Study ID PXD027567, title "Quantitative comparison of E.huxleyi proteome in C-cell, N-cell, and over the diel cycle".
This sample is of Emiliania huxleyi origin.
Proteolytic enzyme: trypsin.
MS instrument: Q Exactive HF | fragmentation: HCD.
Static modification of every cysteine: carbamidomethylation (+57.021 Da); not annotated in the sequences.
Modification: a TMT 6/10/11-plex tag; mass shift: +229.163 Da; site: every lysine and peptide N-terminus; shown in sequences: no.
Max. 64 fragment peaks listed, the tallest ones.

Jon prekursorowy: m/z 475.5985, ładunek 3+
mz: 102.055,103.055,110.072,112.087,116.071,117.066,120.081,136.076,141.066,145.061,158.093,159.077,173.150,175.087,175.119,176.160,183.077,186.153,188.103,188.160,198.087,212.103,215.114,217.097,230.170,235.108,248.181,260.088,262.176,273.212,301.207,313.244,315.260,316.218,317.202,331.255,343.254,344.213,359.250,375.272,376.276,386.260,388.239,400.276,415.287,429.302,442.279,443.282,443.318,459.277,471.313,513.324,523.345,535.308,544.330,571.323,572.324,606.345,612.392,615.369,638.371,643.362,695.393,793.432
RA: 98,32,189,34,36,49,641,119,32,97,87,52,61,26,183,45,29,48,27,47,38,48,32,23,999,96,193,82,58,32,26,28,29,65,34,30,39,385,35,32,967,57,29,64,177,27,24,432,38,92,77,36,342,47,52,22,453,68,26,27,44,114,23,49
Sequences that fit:
1) NVEASGDFK	99%
Error: +1.7 ppm; Backbone bonds with an ion: 8 of 8; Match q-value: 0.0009; Neutral mass: 1423.774 Da
Annotated peaks: 230.170 intact tag, 376.276 y1, 120.081 F immonium, 572.324 b3, 443.282 b2, 344.213 b1, 523.345 y2, 415.287 a2, 643.362 b4, 102.055 E immonium, 145.061 int SG, 260.088 int SGD, 316.218 a1, 262.176 y2++, 544.330 a3, 159.077 int AS, 117.066 int SG-CO, 638.371 y3, 359.250 y1-NH3, 141.066 int AS-H2O, 615.369 a4, 695.393 y4